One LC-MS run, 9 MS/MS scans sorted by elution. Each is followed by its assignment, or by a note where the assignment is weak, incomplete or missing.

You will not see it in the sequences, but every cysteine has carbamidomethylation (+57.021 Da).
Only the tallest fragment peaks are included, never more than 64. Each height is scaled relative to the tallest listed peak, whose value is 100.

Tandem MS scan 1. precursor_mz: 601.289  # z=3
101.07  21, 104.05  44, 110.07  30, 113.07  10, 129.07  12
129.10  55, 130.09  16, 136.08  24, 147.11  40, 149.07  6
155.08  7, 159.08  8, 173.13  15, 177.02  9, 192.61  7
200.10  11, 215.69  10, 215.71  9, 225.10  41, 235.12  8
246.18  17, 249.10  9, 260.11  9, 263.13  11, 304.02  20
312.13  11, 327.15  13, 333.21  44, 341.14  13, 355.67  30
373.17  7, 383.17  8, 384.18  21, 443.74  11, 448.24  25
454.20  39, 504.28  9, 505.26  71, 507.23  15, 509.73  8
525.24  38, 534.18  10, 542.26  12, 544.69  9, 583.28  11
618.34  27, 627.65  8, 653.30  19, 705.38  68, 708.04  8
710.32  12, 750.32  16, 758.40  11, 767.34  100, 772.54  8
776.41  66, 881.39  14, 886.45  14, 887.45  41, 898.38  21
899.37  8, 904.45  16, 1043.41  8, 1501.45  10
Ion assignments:
y1	147.11
y2	246.18
y3	333.21
y4	448.24
y5	505.26
y6	618.34
y7	705.38
y8	776.41
b2	225.10
b3	312.13
b4	383.17
b5	454.20
b6	525.24
b6(2+)	263.13
b7	653.30
b7(2+)	327.15
b8	710.32
b8(2+)	355.67
b9	767.34
b9(2+)	384.18
b10	898.38
y1-H2O	129.10
y1-NH3	130.09
y8-H2O	758.40
y9-H2O	886.45
y9-NH3	887.45
y9-H2O(2+)	443.74
b6-H2O	507.23
b9-NH3	750.32
SA internal	159.08
AQ internal	200.10
MQ internal	260.11
SLGN[Deamidated] internal	373.17
imm Q	101.07
imm M	104.05
imm H	110.07
Top hit: SHSAAAQGGMQASLGN[Deamidated]SVK [99%]
Observed mass: 1800.845 Da

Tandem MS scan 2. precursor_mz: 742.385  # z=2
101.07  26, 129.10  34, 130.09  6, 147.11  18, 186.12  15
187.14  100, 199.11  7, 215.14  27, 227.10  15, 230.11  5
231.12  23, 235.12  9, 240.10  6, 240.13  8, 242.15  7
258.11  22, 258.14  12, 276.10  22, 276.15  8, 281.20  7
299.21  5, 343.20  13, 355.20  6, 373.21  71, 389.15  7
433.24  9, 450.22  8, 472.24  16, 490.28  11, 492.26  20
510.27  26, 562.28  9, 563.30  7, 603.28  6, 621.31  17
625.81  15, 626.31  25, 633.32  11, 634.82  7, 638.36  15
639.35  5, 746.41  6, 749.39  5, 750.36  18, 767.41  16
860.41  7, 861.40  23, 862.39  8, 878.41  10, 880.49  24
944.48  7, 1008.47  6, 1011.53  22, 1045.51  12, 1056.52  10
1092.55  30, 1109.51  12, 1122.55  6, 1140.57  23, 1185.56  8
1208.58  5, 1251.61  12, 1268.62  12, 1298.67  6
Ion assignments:
y1	147.11
y2	276.15
y3	373.21
y4	510.27
y5	638.36
y6	767.41
y7	880.49
y8	1011.53
y9	1140.57
y10	1268.62
y10(2+)	634.82
b2	215.14
b3	343.20
b4	472.24
b5	603.28
y1-H2O	129.10
y1-NH3	130.09
y2-H2O	258.14
y3-H2O	355.20
y4-H2O	492.26
y6-H2O	749.39
y9-NH3(2+)	562.28
y10-NH3	1251.61
y10-H2O(2+)	625.81
y10-NH3(2+)	626.31
b9-H2O	1092.55
a2	187.14
PE-CO internal	199.11
PE internal	227.10
QE-CO internal	230.11
HP internal	235.12
QE-H2O internal	240.10
LQ internal	242.15
QE internal	258.11
QEM internal	389.15
imm Q	101.07
Top hit: TLQEMLEKHPEK selected as M+1 [99%]
Observed mass: 1482.755 Da (M+1 peak)

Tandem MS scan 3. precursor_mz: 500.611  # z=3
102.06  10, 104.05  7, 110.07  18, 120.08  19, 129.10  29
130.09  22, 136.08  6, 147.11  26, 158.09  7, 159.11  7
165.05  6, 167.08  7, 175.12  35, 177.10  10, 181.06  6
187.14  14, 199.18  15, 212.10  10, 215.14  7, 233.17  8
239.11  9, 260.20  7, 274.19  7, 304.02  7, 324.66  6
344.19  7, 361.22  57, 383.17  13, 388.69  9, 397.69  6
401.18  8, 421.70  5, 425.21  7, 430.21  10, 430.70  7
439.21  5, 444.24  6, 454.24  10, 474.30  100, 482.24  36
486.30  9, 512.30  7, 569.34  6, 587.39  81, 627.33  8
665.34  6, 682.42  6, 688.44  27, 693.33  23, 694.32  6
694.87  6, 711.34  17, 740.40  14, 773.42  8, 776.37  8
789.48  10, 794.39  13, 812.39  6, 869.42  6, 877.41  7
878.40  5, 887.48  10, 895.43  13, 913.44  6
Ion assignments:
y1	175.12
y2	274.19
y3	361.22
y4	474.30
y5	587.39
y6	688.44
y7	789.48
b3	401.18
b6	711.34
b7	812.39
b8	913.44
y1-NH3	158.09
y3-NH3	344.19
b3-H2O	383.17
b4-H2O	482.24
b6-H2O	693.33
b7-H2O	794.39
b7-H2O(2+)	397.69
b8-H2O	895.43
a1	102.06
TL-CO internal	187.14
PN internal	212.10
TL internal	215.14
Top hit: EN[Deamidated]RVPNTTLISVR [95%]
Observed mass: 1498.811 Da

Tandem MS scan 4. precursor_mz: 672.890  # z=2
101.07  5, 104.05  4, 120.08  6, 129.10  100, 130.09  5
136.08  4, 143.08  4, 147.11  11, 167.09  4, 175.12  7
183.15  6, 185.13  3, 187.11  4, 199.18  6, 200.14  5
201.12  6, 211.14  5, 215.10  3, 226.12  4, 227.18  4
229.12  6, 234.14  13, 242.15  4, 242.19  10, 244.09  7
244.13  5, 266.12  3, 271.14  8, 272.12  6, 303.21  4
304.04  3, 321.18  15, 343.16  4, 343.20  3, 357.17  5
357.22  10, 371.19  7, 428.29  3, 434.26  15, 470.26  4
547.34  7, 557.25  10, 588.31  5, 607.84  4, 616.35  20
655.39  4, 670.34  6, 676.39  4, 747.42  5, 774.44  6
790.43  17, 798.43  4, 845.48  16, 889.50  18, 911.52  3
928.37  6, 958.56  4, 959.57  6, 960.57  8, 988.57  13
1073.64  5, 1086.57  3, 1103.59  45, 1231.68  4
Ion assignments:
y1	147.11
y2	234.14
y3	321.18
y4	434.26
y5	547.34
y6	676.39
y7	790.43
y8	889.50
y9	988.57
y10	1103.59
y11(2+)	616.35
b2	242.19
b3	357.22
b7	798.43
b8	911.52
y1-H2O	129.10
y1-NH3	130.09
y10-NH3	1086.57
y11-NH3(2+)	607.84
KDV internal	343.20
NEIL internal	470.26
Top hit: IKDVVNEILSSK [99%]
Observed mass: 1343.765 Da

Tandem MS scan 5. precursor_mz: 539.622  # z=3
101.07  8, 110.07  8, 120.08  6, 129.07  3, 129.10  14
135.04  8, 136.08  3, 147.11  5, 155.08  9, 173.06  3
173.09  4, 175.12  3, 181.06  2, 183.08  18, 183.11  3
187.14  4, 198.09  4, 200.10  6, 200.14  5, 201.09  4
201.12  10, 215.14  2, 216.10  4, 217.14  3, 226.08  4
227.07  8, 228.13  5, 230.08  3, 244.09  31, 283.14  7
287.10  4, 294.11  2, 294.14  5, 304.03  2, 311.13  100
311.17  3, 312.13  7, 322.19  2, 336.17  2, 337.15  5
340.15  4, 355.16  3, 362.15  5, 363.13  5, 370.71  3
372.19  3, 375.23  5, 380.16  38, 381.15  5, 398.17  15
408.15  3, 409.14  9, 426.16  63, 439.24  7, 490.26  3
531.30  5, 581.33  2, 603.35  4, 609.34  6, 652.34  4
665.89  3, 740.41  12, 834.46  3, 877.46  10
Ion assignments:
y1	175.12
y3	375.23
y4	490.26
y5	603.35
y6(2+)	370.71
y9(2+)	531.30
y11(2+)	609.34
y12(2+)	665.89
b2	173.06
b3	287.10
b8	740.41
b9	877.46
b9(2+)	439.24
imm H	110.07
Top hit: GN[Deamidated]NLGVAIHHLDSIR [80%]; alternatively GNN[Deamidated]LGVAIHHLDSIR [5%]
Observed mass: 1615.844 Da

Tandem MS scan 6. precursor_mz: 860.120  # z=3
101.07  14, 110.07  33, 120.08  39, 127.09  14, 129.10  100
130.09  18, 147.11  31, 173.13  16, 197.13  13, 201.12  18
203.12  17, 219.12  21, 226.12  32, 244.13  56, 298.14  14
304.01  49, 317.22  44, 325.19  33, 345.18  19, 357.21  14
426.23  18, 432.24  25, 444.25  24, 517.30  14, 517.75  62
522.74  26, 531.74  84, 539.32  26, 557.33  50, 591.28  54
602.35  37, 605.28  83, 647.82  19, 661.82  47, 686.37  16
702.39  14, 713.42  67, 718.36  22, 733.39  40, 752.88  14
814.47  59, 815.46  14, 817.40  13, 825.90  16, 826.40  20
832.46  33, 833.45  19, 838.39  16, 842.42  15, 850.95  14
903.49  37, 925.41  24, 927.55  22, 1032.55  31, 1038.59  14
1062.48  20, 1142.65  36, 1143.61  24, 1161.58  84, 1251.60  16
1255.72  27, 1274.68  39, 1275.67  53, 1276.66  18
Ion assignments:
y1	147.11
y4	517.30
y6	713.42
y6(2+)	357.21
y7	814.47
y8	927.55
y10	1142.65
y11	1255.72
b7	838.39
b8	925.41
b9	1062.48
b9(2+)	531.74
b10(2+)	605.28
b11(2+)	661.82
b12(2+)	718.36
b14(2+)	825.90
y1-H2O	129.10
y1-NH3	130.09
y9-NH3	1038.59
b9-H2O(2+)	522.74
b13-H2O(2+)	752.88
b14-NH3(2+)	817.40
PVQ internal	325.19
TPVQ internal	426.23
imm Q	101.07
imm H	110.07
imm F	120.08
b14(2+) 13C	826.40
Top hit: AMQEHLQSHFIISQITPVQIEK selected as M+1 [99%]
Observed mass: 2577.338 Da (M+1 peak)

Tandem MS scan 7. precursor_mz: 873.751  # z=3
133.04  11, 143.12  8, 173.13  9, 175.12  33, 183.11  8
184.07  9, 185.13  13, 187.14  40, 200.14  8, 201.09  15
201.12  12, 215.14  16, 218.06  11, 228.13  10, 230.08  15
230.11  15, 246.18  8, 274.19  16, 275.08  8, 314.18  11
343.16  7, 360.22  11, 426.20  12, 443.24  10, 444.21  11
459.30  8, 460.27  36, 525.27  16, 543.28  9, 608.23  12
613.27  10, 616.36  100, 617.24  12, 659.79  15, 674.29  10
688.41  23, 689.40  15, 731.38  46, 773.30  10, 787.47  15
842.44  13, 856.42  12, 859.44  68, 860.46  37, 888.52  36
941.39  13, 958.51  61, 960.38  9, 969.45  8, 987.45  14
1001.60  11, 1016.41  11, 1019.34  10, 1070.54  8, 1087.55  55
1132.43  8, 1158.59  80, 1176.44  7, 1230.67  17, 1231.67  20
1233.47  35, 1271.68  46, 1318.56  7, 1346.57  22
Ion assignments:
y1	175.12
y2	274.19
y3	460.27
y5	616.36
y6	731.38
y7	859.44
y8	958.51
y9	1087.55
y10	1158.59
y11	1271.68
b2	215.14
b5	613.27
b6	773.30
b11	1233.47
b11(2+)	617.24
b12	1346.57
y3-NH3	443.24
b8-H2O	941.39
b11-H2O(2+)	608.23
a2	187.14
IA internal	185.13
VQ-CO internal	200.14
AE internal	201.09
GC internal	218.06
VQ internal	228.13
GCG internal	275.08
imm C(cam)	133.04
Top hit: TICTHCSVGCGIIAEVQDGVWVR selected as M+2 [99%]
Observed mass: 2618.231 Da (M+2 peak)

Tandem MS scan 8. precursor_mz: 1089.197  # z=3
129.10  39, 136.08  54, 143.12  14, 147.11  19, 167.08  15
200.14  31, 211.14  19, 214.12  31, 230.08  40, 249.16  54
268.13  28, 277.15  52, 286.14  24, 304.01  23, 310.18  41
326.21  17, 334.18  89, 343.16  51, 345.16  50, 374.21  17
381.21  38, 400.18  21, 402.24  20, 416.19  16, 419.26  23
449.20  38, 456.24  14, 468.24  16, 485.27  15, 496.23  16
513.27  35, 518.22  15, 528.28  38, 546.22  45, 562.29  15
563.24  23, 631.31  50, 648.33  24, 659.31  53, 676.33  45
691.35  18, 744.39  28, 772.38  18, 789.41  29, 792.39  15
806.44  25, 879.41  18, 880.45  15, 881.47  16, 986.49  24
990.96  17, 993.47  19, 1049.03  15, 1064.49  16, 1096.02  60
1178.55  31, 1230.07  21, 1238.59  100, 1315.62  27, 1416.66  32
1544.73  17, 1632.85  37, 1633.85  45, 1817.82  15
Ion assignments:
y1	147.11
y2	310.18
y3	381.21
y4	528.28
y5	691.35
y6	792.39
y7	879.41
y8	993.47
y10	1178.55
y11	1315.62
y12	1416.66
y13	1544.73
y15	1817.82
y16(2+)	990.96
y18(2+)	1096.02
y21(2+)	1238.59
b2	277.15
b3	334.18
b5	562.29
b6	676.33
b7	789.41
y1-H2O	129.10
y21-NH3(2+)	1230.07
b6-NH3	659.31
b7-NH3	772.38
a2	249.16
a6	648.33
IP internal	211.14
DN internal	230.08
GID internal	286.14
IDN internal	343.16
PLY internal	374.21
GIDN internal	400.18
YGID internal	449.20
IDNI internal	456.24
imm Y	136.08
Top hit: IYGIDNIPSTPLYCLQTHNANSTYFAYK selected as M+1 [99%]
Observed mass: 3264.569 Da (M+1 peak)

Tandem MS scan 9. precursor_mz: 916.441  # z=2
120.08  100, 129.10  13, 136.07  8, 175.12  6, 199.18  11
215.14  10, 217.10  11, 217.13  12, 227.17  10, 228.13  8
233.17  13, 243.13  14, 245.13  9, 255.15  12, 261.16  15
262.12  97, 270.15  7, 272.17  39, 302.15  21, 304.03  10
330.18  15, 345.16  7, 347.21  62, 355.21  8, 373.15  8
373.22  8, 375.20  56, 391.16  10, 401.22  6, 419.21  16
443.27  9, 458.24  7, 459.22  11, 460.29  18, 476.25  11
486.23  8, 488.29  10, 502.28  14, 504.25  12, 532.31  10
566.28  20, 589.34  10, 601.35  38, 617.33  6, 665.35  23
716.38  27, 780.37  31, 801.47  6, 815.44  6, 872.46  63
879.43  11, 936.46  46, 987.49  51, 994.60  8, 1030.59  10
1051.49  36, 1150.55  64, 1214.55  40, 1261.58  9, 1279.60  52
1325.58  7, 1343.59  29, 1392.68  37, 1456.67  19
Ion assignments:
y1	175.12
y2	272.17
y3	419.21
y4	566.28
y5	665.35
y6	780.37
y7	879.43
y8	936.46
y10	1214.55
y11	1343.59
y12	1456.67
b3	262.12
b4	375.20
b5	488.29
b6	617.33
y2-NH3	255.15
y3-CH4SO	355.21
y4-CH4SO	502.28
y5-CH4SO	601.35
y6-CH4SO	716.38
y7-CH4SO	815.44
y8-CH4SO	872.46
y9-CH4SO	987.49
y10-CH4SO	1150.55
y11-CH4SO	1279.60
y11-H2O	1325.58
y12-CH4SO	1392.68
a4	347.21
a5	460.29
IL-CO internal	199.18
LE-CO internal	215.14
IL internal	227.17
FI-CO internal	233.17
LE internal	243.13
FI internal	261.16
imm F	120.08
imm Y	136.07
Top hit: GGFILEYDGVDVFM[Oxidation]PR selected as M+1 [99%]
Observed mass: 1830.867 Da (M+1 peak)

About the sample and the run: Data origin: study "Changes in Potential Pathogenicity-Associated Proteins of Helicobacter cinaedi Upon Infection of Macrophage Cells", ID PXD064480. Organism of origin: Helicobacter cinaedi CCUG 18818 = ATCC BAA-847. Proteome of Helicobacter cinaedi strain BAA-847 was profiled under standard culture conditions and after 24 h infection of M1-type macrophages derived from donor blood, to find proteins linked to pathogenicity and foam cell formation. Conditions of this sample: strain: ATCC BAA-847. The enzyme used for digestion was trypsin. For these measurements the instrument was Q Exactive HF.